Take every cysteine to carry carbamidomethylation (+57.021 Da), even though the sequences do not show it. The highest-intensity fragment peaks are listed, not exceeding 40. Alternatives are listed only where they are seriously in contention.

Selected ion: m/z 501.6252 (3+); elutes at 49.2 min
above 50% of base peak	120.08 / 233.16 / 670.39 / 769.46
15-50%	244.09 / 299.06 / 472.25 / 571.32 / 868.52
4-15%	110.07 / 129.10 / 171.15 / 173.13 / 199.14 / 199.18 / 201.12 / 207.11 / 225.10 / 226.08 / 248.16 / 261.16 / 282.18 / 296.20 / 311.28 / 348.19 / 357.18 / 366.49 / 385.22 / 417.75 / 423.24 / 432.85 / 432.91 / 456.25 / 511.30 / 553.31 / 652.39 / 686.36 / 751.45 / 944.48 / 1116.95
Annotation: y2 +TK = 248.16 | y3 +H = 385.22 | y4 +S = 472.25 | y5 +V = 571.32 | y6 +V = 670.39 | y7 +V = 769.46 | y8 +V = 868.52 | b2 +LF = 261.16 | b3 +S = 348.19 | y1-H2O = 129.10 | y5-H2O = 553.31 | y6-H2O = 652.39 | y7-H2O = 751.45 | a2 = 233.16 | internal VV-CO = 171.15 | internal SL-CO = 173.13 | internal VV = 199.14 | internal SL = 201.12 | internal SH = 225.10 | imm. H = 110.07 | imm. F = 120.08
Leading candidate: LFSSSLVVVVSHTK
How sure: 99%
Modified residues: none
Elemental formula: C69H115N17O20
Precursor error: +2.2 ppm
From protein: WD repeat domain phosphoinositide-interacting protein 1 (WIPI1, Q5MNZ9)
Location: 66-79
Protein's organism: Homo sapiens
Precursor neutral mass: 1501.854 Da
Stretches of unproven order: L1-F2, S4-L6, T13-K14

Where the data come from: Source species: Homo sapiens. Proteolysis was carried out with trypsin. The peptide ions were fragmented by HCD.